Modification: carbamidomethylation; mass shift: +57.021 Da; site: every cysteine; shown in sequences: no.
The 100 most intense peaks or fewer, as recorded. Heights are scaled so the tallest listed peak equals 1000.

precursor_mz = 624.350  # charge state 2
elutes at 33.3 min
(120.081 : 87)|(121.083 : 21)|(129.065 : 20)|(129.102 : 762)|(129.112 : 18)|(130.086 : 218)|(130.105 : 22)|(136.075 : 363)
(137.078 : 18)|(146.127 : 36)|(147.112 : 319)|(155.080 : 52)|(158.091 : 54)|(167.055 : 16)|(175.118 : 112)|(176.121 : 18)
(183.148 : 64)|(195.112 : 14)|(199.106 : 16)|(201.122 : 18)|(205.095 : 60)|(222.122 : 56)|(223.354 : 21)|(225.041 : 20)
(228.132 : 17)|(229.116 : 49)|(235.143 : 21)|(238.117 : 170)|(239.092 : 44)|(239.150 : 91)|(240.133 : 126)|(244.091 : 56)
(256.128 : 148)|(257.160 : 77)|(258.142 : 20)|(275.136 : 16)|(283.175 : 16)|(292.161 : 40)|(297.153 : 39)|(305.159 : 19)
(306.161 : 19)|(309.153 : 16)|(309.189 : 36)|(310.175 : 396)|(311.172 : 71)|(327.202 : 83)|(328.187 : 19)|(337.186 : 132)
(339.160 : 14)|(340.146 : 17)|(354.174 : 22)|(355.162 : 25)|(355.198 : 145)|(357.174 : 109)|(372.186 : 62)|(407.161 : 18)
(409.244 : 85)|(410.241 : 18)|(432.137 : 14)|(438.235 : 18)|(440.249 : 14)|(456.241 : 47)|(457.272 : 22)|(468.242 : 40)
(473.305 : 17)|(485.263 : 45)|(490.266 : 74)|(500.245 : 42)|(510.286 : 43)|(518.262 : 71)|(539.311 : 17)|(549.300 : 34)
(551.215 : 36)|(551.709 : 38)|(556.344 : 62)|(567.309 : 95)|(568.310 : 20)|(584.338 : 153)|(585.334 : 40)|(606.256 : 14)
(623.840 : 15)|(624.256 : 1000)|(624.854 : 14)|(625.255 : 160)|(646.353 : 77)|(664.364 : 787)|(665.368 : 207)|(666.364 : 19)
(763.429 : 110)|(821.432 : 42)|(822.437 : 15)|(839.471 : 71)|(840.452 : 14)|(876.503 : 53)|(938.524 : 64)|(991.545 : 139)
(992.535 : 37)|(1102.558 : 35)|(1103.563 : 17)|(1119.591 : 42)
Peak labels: 147.112 [y1+ +K]; 310.175 [y2+ +Y]; 409.244 [y3+ +V]; 510.286 [y4+ +T]; 567.309 [y5+ +G]; 664.364 [y6+ +P]; 763.429 [y7+ +V]; 876.503 [y8+ +L]; 991.545 [y9+ +D]; 1119.591 [y10+ +Q]; 257.160 [b2+ +KQ]; 372.186 [b3+ +D]; 485.263 [b4+ +L]; 584.338 [b5+ +V]; 839.471 [b8+ +PGT]; 938.524 [b9+ +V]; 129.102 [y1-H2O+]; 130.086 [y1-NH3+]; 292.161 [y2-H2O+]; 549.300 [y5-H2O+]; 646.353 [y6-H2O+]; 1102.558 [y10-NH3+]; 239.150 [b2-H2O+]; 240.133 [b2-NH3+]; 354.174 [b3-H2O+]; 355.162 [b3-NH3+]; 468.242 [b4-NH3+]; 457.272 [a4+]; 556.344 [a5+]; 155.080 [int PG]; 201.122 [int TV]; 229.116 [int DL]; 238.117 [int PGT-H2O]; 244.091 [int QD]; 256.128 [int PGT]; 258.142 [int GTV]; 328.187 [int DLV]; 355.198 [int VPGT]; 357.174 [int QDL]; 456.241 [int QDLV]; 518.262 [int PGTVY]; 136.075 [imm Y]; 130.105 [y1-H2O+ iso1]; 137.078 [imm Y iso1]; 568.310 [y5+ iso1]; 665.368 [y6+ iso1]; 1103.563 [y10-NH3+ iso1]
Sequence: KQDLVPGTVYK - 0.99
Elemental formula: C57H94N14O17; Share of listed intensity explained: 66%; Bond coverage: 10 of 10; Source protein: Host cell factor 2 (Hcfc2, Q9D968); Protein positions: 569-579; Protein's organism: Mus musculus; Stretches of unproven order: none

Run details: Sampled organism(s): Mus musculus. Conditions of this sample: material: male germ cells; fraction: fraction 3. Digestion protease: trypsin. Recorded with HCD fragmentation (instrument: Q Exactive HF).